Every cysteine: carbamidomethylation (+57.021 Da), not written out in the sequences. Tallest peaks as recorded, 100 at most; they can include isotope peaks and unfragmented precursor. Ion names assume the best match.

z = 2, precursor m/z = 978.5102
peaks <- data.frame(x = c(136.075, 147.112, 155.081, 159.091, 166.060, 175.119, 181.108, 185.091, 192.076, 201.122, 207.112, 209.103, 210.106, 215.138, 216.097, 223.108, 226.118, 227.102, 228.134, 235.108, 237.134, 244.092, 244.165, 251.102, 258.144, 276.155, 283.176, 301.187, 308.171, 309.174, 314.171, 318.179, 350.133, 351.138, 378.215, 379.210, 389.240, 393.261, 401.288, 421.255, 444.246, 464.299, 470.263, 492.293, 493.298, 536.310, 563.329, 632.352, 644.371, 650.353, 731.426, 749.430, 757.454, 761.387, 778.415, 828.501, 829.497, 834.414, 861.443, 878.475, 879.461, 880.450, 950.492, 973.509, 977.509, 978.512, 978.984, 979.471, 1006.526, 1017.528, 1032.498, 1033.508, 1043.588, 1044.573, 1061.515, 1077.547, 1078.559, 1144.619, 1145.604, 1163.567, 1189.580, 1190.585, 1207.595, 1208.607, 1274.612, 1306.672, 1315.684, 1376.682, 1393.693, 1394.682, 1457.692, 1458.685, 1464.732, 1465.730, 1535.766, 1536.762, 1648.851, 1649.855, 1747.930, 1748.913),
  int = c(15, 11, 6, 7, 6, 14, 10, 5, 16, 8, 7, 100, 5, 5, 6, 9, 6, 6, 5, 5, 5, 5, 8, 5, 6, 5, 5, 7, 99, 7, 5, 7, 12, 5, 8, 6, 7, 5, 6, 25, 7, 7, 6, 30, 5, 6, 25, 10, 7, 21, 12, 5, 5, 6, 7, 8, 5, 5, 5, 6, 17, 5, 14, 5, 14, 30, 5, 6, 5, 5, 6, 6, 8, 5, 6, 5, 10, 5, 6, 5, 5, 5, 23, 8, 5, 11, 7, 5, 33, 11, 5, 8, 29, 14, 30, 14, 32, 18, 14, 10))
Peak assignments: 147.112 = y1 +K, 276.155 = y2 +E, 389.240 = y3 +L, 536.310 = y4 +F, 778.415 = y6 +QN, 879.461 = y7 +T, 950.492 = y8 +A, 1078.559 = y9 +Q, 1207.595 = y10 +E, 1393.693 = y12 +SV, 1464.732 = y13 +A, 1535.766 = y14 +A, 1648.851 = y15 +L, 1747.930 = y16 +V, 209.103 = b2 +AH, 308.171 = b3 +V, 421.255 = b4 +L, 492.293 = b5 +A, 563.329 = b6 +A, 749.430 = b8 +SV, 878.475 = b9 +E, 1006.526 = b10 +Q, 1306.672 = b13 +ATQ, 258.144 = y2-H2O, 761.387 = y6-NH3, 861.443 = y7-H2O, 1061.515 = y9-NH3, 1189.580 = y10-H2O, 632.352 = b7-H2O, 731.426 = b8-H2O, 181.108 = a2, 393.261 = a4, 464.299 = a5, 978.512 = parent^2+, 237.134 = internal HV, 210.106 = b2 13C, 309.174 = b3 13C, 493.298 = b5 13C, 1190.585 = y10-H2O 13C, 1208.607 = y10 13C, 1465.730 = y13 13C, 1536.762 = y14 13C, 1649.855 = y15 13C
Call: AHVLAASVEQATQNFLEK
Chance of being right: 0.99
Monoisotopic mass: 1955.0112 Da | Mass error: -2.8 ppm | Intensity explained: 64% | Backbone bonds with an ion: 15 of 17 | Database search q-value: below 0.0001 | From protein: Catenin alpha-2 (Ctnna2, Q61301) | Protein positions: 57-74 | Residues the ladder does not order: A1-H2, S7-V8

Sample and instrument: Source organism: Mus musculus. Recorded for this sample: genotype: wild type. The protein sample was treated with trypsin for digestion. The peptide ions were fragmented by HCD; the mass spectrometer was Q Exactive Plus.